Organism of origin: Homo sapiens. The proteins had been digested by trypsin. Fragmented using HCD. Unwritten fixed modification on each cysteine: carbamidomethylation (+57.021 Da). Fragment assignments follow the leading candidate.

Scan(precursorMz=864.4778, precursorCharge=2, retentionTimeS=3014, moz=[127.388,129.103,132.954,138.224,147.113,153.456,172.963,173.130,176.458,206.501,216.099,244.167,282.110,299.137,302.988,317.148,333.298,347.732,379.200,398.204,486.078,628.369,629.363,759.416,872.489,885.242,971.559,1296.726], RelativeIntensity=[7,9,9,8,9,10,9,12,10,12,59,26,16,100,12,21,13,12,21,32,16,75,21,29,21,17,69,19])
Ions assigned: 129.103 [y1-H2O], 147.113 [y1], 216.099 [b2], 244.167 [y2], 299.137 [b3-H2O], 317.148 [b3], 398.204 [b4-H2O], 628.369 [y6], 759.416 [y7], 872.489 [y8], 971.559 [y9]
Top hit: SQTVQNVVLMPVSTPK - secure, 99%
PTMs: none; Error: +7.1 ppm; Taxon: Homo sapiens